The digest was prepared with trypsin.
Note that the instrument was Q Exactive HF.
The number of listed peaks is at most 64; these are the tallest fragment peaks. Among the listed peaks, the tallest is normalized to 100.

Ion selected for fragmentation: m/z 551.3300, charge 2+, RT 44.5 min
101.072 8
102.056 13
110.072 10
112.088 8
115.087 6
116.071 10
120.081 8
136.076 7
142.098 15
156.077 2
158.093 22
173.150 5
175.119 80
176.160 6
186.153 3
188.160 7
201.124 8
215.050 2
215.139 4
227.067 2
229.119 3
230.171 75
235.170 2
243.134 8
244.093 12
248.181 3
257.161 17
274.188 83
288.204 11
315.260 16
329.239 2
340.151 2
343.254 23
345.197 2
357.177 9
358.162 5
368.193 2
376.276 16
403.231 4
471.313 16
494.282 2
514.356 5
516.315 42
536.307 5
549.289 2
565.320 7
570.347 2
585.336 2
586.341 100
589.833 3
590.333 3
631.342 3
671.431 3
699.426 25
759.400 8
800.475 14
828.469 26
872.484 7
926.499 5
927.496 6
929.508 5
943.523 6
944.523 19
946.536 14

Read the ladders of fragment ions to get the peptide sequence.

The precursor m/z of 551.3300 at charge 2+ translates to a neutral mass of 1100.645 Da.

y series, read from the C-terminus, beginning at water plus a proton (19.018):
y1 175.119: +156.101 = R
y2 274.188: +99.069 = V
y3 403.231: +129.043 = E
y4 516.315: +113.084 = L/I
y5 631.342: +115.027 = D
y6 759.400: +128.058 = Q
Mass difference, last y ion to MH+: 342.25 = L/I with the terminal +229.16

b ladder (N-terminus first), start = proton (1.007):
b1 343.254: +342.247 = L/I with the terminal +229.16
b2 471.313: +128.059 = Q
b3 586.341: +115.028 = D
b4 699.426: +113.085 = L/I
b5 828.469: +129.043 = E
Interval from the last b ion to the full peptide (MH+ less H2O): 255.17 = perhaps R + V (order unknown)

So the match is [+229.1629]-LQDLEVR, and its mass works out to 1100.639 Da. The mass differences alone cannot distinguish L from I.

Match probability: 99%
Ion assignments: imm Q (101.072) | imm E (102.056) | imm R-17 (112.088) | y1-17 (158.093) | y1 (175.119) | internal-DL-28 (201.124) | internal-LE-28 (215.139) | internal-DL (229.119) | cleaved tag (230.171) | internal-LE (243.134) | internal-QD (244.093) | y2-17 (257.161) | y2 (274.188) | a1 (315.260) | internal-DLE-18 (340.151) | b1 (343.254) | internal-QDL (357.177) | internal-DLE (358.162) | y3 (403.231) | b2 (471.313) | y4 (516.315) | b3 (586.341) | y5 (631.342) | a4 (671.431) | b4 (699.426) | y6 (759.400) | a5 (800.475) | b5 (828.469)